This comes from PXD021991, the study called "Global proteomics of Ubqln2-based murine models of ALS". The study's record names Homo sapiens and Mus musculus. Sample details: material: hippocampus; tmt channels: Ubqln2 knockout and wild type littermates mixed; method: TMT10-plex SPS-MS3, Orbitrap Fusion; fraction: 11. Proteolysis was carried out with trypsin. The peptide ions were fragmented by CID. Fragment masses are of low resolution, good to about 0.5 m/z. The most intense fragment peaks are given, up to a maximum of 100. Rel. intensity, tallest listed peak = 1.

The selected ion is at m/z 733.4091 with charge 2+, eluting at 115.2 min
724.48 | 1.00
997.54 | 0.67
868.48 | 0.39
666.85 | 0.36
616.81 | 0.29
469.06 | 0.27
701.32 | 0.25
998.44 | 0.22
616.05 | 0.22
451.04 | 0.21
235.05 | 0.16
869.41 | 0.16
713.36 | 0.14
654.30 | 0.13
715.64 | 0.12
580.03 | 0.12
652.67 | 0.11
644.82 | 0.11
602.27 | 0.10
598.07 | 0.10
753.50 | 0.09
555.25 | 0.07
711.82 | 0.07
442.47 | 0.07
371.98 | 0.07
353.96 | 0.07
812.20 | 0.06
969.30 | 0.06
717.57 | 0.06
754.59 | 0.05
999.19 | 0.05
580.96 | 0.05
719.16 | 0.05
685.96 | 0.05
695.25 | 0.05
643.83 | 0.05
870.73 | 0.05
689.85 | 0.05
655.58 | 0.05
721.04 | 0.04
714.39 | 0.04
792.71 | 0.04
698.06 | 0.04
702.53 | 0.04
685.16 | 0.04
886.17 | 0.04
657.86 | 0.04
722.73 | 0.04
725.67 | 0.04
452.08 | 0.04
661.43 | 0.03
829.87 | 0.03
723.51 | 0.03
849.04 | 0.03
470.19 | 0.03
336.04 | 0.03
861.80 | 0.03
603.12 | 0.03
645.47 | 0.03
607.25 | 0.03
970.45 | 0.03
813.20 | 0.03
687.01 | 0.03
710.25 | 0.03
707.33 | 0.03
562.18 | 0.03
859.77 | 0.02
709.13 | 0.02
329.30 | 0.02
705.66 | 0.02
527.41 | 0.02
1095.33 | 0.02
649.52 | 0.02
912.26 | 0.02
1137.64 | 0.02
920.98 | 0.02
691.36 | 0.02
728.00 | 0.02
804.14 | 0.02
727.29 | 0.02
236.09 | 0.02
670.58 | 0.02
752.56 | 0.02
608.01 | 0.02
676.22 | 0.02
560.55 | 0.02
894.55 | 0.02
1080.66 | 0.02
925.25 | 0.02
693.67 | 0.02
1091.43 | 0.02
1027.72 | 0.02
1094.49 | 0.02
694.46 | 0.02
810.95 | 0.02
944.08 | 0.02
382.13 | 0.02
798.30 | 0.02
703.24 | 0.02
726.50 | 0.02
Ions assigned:
235.05  y2
329.30  b1
371.98  y3
451.04  y4-H2O
452.08  y4-H2O isotope
469.06  y4
470.19  y4 isotope
527.41  a3
555.25  b3
580.03  y5-H2O
580.96  y5-H2O isotope
598.07  y5
654.30  b4
666.85  b10++
695.25  y6-H2O
713.36  y6
714.39  y6 isotope
724.48  prec-H2O++
753.50  b5
754.59  b5 isotope
812.20  y7
813.20  y7 isotope
868.48  b6
869.41  b6 isotope
997.54  b7
998.44  b7 isotope
1137.64  y10
Interpretation: [TMT6plex]-VLLVVDEPHTD, probability 99%
PTMs: a TMT 6/10/11-plex tag on the N-terminus
Calculated mass: 1464.8027 Da
Matched intensity: 59%
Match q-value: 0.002
Protein match: Synapsin-2 (Syn2, Q64332)
Protein positions: 116-126
Observed mass: 1464.804 Da
Peptide ends: one end was not made by the enzyme
Order taken from the database: none